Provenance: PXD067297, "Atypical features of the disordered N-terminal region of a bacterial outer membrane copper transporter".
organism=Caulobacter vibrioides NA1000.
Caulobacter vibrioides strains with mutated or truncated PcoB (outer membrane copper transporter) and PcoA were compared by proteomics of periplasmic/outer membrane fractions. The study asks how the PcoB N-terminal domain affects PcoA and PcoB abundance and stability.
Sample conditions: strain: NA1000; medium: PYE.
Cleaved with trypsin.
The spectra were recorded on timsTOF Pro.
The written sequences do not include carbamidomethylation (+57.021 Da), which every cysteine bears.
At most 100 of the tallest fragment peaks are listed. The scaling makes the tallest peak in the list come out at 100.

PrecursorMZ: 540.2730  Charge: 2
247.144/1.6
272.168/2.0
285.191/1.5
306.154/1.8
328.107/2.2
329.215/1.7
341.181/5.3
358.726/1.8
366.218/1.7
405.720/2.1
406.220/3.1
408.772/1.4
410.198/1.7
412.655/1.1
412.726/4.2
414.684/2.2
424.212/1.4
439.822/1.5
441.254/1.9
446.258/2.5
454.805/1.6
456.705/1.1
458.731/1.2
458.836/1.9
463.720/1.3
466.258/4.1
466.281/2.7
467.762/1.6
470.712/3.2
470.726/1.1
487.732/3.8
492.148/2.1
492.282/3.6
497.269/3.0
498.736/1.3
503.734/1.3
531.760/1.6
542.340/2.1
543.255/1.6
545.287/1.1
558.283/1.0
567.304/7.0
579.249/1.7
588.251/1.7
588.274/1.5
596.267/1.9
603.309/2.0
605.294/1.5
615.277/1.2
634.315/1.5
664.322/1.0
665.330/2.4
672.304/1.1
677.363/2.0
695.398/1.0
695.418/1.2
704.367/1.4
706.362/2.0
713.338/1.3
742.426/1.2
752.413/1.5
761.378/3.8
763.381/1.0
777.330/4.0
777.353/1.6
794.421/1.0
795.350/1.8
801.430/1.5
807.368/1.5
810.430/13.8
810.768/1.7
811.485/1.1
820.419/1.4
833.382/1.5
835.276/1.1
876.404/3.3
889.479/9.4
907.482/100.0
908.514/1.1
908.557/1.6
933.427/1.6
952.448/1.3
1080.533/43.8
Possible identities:
#1 GDPDKTYVGK, probability 99%
PTMs: none
Elemental formula: C47H74N12O17
Intensity explained: 50%
Bond coverage: 8 of 9
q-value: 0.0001
Species: Caulobacter vibrioides
Neutral mass: 1078.531 Da
Peptide ends: one end was not made by the enzyme
Stretches of unproven order: G1-D2
Explained peaks:
285.191  y3-H2O
341.181  int(PDK)
405.720  y7++
466.258  y4
492.282  int(KTYV)
531.760  precursor-NH3++
567.304  y5
596.267  b6-H2O
695.398  y6
777.330  b7
810.430  y7
876.404  b8
889.479  y8-H2O
907.482  y8
933.427  b9